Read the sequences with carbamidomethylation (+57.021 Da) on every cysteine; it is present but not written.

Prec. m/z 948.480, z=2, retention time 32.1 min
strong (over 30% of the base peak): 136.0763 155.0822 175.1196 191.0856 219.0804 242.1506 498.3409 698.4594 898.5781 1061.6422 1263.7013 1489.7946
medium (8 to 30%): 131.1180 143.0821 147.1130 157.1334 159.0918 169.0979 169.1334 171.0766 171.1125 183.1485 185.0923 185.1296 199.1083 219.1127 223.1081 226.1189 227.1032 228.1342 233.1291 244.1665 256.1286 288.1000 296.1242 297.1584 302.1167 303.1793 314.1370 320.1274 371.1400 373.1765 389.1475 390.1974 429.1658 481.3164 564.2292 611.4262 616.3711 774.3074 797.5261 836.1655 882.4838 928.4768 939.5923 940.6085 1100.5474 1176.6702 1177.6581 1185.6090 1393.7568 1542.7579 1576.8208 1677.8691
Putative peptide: M[Oxidation]ATSPESDYTVSIPLLR
Probability: 0.99
Could also be: n/a
Mods: oxidation on M1; Molecular formula: C82H134N20O29S; Calculated monoisotopic mass: 1894.9346 Da; Backbone bonds with an ion: 12 of 16; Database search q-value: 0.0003; From protein: Phosphodiesterase/alkaline phosphatase D (NITMOv2_0926, A0A0K2G8U6); Location: 99-115; Organism: Nitrospira moscoviensis; Neutral mass: 1894.945 Da; Residues whose order the peaks leave open: M1-A2, P5-E6, P14-L16
Assignments: 219.0804 b2+, 1489.7946 y13+, 498.3409 y4+, 191.0856 a2+, 698.4594 y6+, 175.1196 y1+, 136.0763 immonium Y, 155.0822 b2-CH4SO+, 1061.6422 y9+, 1263.7013 y11+, 898.5781 y8+, 1576.8208 y14+, 227.1032 int(PE), 429.1658 int(PESD), 797.5261 y7+, 1176.6702 y10+, 314.1370 int(SPE), 199.1083 int(PE-CO), 302.1167 b3-H2O+, 389.1475 b4-H2O+, 481.3164 y4-NH3+, 256.1286 b3-CH4SO+, 320.1274 b3+, 1677.8691 y15+, 611.4262 y5+, 296.1242 int(SPE-H2O), 185.0923 int(SP)

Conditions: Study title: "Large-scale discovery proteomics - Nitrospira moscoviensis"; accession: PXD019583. Origin (species): Nitrospira moscoviensis. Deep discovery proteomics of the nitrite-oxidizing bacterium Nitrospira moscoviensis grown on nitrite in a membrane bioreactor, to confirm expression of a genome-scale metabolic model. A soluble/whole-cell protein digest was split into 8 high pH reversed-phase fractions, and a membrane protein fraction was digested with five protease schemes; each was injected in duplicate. Sample conditions: strain: M-1; genome: NZ_CP011801.1; material: cells; medium: NOB mineral salts medium with nitrite; setting: membrane bioreactor, steady state; extract: membrane protein fraction (DDM solubilised). Cleavage enzyme: trypsin. Tandem mass spectra were obtained on Q Exactive.